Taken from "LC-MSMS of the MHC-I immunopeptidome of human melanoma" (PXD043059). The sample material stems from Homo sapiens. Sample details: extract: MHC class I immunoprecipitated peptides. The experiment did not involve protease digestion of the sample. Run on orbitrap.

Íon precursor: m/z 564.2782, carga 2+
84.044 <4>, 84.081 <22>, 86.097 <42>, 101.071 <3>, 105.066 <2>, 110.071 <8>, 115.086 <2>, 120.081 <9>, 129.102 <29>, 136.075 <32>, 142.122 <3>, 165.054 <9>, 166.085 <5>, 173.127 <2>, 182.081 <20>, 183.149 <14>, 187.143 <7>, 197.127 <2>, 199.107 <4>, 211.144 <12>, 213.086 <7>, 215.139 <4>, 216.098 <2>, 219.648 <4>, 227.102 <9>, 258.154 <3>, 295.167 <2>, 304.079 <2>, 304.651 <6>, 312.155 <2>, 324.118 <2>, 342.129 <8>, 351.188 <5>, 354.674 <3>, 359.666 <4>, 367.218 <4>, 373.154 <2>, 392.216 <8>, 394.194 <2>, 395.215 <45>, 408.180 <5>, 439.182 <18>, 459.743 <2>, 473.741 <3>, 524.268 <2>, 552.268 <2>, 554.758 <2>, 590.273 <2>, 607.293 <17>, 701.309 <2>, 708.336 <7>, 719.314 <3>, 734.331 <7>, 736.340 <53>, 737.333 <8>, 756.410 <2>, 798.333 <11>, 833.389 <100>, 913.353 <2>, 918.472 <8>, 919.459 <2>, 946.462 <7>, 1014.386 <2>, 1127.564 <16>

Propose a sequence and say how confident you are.
RTHPDEPLY (secure, 99%)

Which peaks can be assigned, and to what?
y1: 182.081
y2: 295.167
y3: 392.216
b2: 258.154
b3: 395.215
b5: 607.293
b6: 736.340
b7: 833.389
b8: 946.462
b8^2: 473.741
b5-NH3: 590.273
b6-NH3: 719.314
b6-H2O^2: 359.666
a3: 367.218
a6: 708.336
a8: 918.472
internal PL-CO: 183.149
internal EP-CO: 199.107
internal PL: 211.144
internal PD: 213.086
internal EP: 227.102
internal PDE-H2O: 324.118
internal PDE: 342.129
internal PDEP: 439.182
internal PDEPL: 552.268
imm(E-H2O): 84.044
imm(L/I): 86.097
imm(H): 110.071
imm(Y): 136.075

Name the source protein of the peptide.
General transcription factor 3C polypeptide 3 (GTF3C3, Q9Y5Q9), residues 761 to 769.

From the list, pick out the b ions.
b2, b3, b5, b6, b7 and b8.